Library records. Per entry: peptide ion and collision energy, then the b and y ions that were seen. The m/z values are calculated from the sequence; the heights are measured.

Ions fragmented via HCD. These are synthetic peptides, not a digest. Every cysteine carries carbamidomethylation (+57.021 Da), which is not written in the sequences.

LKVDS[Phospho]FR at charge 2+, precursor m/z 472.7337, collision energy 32
175.119[519] (y(1))
242.186[569] (b(2))
322.187[739] (y(2))
341.255[220] (b(3))
416.192[729] (y(6)^2)
604.213[140] (y(4))
703.281[999] (y(5))
831.376[90] (y(6))

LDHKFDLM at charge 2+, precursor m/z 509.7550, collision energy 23
150.058[437] (y(1))
229.118[125] (b(2))
263.142[125] (y(2))
366.177[62] (b(3))
378.687[62] (b(6)^2)
395.699[812] (y(6)^2)
435.229[999] (b(7)^2)
453.213[375] (y(7)^2)
641.341[62] (b(5))
653.333[125] (y(5))
756.367[250] (b(6))
790.392[187] (y(6))
869.452[375] (b(7))
905.419[125] (y(7))

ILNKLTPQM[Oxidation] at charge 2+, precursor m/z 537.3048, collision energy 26
166.053[350] (y(1))
227.175[310] (b(2))
294.112[50] (y(2))
341.218[50] (b(3))
391.165[999] (y(3))
454.782[30] (b(8)^2)
469.313[80] (b(4))
480.763[50] (y(8)^2)
492.212[190] (y(4))
582.397[140] (b(5))
605.296[30] (y(5))
683.445[569] (b(6))
733.391[90] (y(6))
780.498[20] (b(7))
847.434[899] (y(7))
908.556[220] (b(8))
960.518[240] (y(8))

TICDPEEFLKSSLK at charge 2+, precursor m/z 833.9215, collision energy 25
147.113[40] (y(1))
215.139[200] (b(2))
260.197[30] (y(2))
347.229[20] (y(3))
375.170[110] (b(3))
434.261[70] (y(4))
490.197[260] (b(4))
562.356[40] (y(5))
589.327[220] (y(10)^2)
646.840[30] (y(11)^2)
675.440[30] (y(6))
726.856[999] (y(12)^2)
783.398[60] (y(13)^2)
822.508[40] (y(7))
845.335[30] (b(7))
951.551[40] (y(8))
992.403[30] (b(8))
1080.594[10] (y(9))
1105.487[10] (b(9))
1177.646[559] (y(10))
1292.673[180] (y(11))
1452.704[200] (y(12))
1520.730[10] (b(13))

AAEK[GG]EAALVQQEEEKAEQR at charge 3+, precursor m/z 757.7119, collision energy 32
143.081[440] (b(2))
175.119[220] (y(1))
272.124[400] (b(3))
303.178[669] (y(2))
316.180[80] (y(5)^2)
380.701[60] (y(6)^2)
432.220[270] (y(3))
445.222[40] (y(7)^2)
503.257[659] (y(4))
509.744[70] (y(8)^2)
514.262[330] (b(4))
573.773[120] (y(9)^2)
631.352[470] (y(5))
637.802[340] (y(10)^2)
643.305[230] (b(5))
687.336[659] (y(11)^2)
714.342[150] (b(6))
743.878[480] (y(12)^2)
760.395[460] (y(6))
779.397[709] (y(13)^2)
785.379[220] (b(7))
814.916[999] (y(14)^2)
879.437[919] (y(15)^2)
889.437[679] (y(7))
898.463[250] (b(8))
997.531[140] (b(9))
1000.506[350] (y(16)^2)
1018.480[749] (y(8))
1065.027[140] (y(17)^2)
1146.539[759] (y(9))
1274.597[749] (y(10))
1373.666[350] (y(11))
1486.750[90] (y(12))
1557.787[30] (y(13))